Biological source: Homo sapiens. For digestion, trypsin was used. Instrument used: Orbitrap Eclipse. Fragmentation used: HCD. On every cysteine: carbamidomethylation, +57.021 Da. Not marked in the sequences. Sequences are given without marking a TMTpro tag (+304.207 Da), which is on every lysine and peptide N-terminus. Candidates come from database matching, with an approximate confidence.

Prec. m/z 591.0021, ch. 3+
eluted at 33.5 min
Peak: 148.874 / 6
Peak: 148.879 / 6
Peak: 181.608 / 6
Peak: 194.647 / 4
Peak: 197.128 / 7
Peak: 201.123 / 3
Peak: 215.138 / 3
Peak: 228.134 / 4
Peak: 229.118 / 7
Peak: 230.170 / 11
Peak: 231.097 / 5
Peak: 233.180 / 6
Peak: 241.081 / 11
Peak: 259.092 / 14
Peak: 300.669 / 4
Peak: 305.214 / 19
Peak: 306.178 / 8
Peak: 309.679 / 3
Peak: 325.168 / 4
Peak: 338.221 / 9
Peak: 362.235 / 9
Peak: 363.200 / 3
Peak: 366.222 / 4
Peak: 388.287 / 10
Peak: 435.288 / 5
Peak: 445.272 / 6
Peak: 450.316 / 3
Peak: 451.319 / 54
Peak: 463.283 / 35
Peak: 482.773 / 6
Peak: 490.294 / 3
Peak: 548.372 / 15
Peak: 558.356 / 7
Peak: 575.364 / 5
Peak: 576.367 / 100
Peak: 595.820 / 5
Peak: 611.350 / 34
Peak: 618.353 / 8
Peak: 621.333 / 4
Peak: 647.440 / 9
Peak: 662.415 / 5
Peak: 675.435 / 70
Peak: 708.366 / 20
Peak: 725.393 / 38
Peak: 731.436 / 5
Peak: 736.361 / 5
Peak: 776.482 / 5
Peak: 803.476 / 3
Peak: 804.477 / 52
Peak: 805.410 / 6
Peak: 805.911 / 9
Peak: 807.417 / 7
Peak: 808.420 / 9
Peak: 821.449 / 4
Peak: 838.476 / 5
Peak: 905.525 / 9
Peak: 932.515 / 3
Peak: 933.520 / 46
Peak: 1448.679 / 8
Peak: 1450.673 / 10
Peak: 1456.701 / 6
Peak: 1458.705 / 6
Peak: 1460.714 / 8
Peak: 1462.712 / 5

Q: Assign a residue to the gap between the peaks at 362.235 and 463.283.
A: The gap comes to 101.048. The residue that fits is threonine (T), residue mass 101.048.

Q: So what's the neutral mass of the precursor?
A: Neutral mass: 1769.984 Da; formula: (m/z − 1.00728) × 3.

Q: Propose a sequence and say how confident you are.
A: GTLVEEINCK (prob. 99%)

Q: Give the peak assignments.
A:
197.128 → internal TL-18
201.123 → internal VE-28
215.138 → internal TL
228.134 → internal IN
229.118 → internal VE
231.097 → internal EE-28
241.081 → internal EE-18
259.092 → internal EE
305.214 → cleaved tag
306.178 → y2(2+)
362.235 → b1
363.200 → y3(2+)
435.288 → a2
445.272 → b2-18
451.319 → y1
463.283 → b2
548.372 → a3
558.356 → b3-18
576.367 → b3
611.350 → y2
647.440 → a4
675.435 → b4
708.366 → y3-17
725.393 → y3
776.482 → a5
804.477 → b5
821.449 → y4-17
838.476 → y4
905.525 → a6
933.520 → b6

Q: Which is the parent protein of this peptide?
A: Microtubule-actin cross-linking factor 1, isoforms 1/2/3/4/5 (MACF1, Q9UPN3), residues 4380 to 4389.

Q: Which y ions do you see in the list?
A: y1, y2, y3 and y4.

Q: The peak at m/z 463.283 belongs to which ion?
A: That's b2 at m/z 463.283, in other words the first 2 residues (GT), charge 1+.